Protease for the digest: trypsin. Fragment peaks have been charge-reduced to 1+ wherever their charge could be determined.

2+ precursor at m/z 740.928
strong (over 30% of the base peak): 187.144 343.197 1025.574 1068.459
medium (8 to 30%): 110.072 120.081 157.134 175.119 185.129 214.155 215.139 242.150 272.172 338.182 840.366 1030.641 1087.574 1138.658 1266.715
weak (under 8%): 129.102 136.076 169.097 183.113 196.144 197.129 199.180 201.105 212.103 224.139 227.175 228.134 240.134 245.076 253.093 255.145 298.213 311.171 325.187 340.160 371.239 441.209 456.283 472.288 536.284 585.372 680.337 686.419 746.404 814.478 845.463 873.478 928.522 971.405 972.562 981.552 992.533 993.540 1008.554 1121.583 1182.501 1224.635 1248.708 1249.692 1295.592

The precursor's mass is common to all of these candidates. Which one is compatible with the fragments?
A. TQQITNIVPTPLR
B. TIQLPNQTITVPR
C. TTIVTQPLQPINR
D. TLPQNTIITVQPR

Choice B, TIQLPNQTITVPR.

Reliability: 99%
Peak identities: y(1) = 175.119, y(2) = 272.172, y(3) = 371.239, y(4) = 472.288, y(5) = 585.372, y(6) = 686.419, y(7) = 814.478, y(8) = 928.522, y(9) = 1025.574, y(10) = 1138.658, y(11) = 1266.715, b(2) = 215.139, b(3) = 343.197, b(4) = 456.283, y(2)-NH3 = 255.145, y(9)-NH3 = 1008.554, y(11)-H2O = 1248.708, y(11)-NH3 = 1249.692, b(2)-H2O = 197.129, b(3)-H2O = 325.187, b(9)-NH3 = 992.533, a(2) = 187.144, internal PN = 212.103, internal IQ-CO = 214.155, internal IQ = 242.150, internal PNQ = 340.160, internal PNQT = 441.209, b(9)-NH3+i = 993.540